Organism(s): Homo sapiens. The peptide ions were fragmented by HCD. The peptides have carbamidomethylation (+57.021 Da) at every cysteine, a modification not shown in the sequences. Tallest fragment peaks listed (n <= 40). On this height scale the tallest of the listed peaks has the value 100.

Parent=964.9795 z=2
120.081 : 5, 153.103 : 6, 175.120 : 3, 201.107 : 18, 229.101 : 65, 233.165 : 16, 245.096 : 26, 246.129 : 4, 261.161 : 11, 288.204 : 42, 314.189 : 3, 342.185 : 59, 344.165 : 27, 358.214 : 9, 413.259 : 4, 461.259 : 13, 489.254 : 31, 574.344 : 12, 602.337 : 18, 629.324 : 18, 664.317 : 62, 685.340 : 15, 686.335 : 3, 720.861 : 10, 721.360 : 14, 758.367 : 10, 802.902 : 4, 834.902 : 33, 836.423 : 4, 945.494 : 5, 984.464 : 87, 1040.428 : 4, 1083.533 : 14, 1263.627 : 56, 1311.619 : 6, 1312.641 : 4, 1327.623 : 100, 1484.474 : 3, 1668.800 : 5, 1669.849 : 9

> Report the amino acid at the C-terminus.
Arginine, i.e. R.

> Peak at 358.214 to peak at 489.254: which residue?
Gap of 131.040 observed, consistent with residue mass 131.040 for methionine (M).

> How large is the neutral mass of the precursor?
Subtract 1.00728 from the m/z and multiply the result by 2: 1927.944 Da.

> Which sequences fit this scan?
1. FLPMLPM(+15.99)VPEEPEDLR | 0.99

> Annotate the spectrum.
120.081  imm(F)
175.120  y1
201.107  PM-CO internal
229.101  PM internal
233.165  a2
245.096  PM(+15.99) internal
261.161  b2
288.204  y2
342.185  LPM internal
344.165  PM(+15.99)V internal
358.214  b3
461.259  a4
489.254  b4
574.344  a5
602.337  b5
629.324  y5
664.317  y11²⁺
685.340  PMLPM(+15.99)V internal
720.861  y12²⁺
721.360  y12²⁺ isotope
758.367  y6
802.902  y14-CH4SO²⁺
834.902  y14²⁺
945.494  b8
984.464  y8
1083.533  y9
1263.627  y11-CH4SO
1327.623  y11
1668.800  y14

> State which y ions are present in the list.
y1, y2, y5, y6, y8, y9, y11, y12 and y14.

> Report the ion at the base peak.
The ion y11 accounts for m/z 1327.623: the last 11 residues (PMVPEEPEDLR), charge 1+.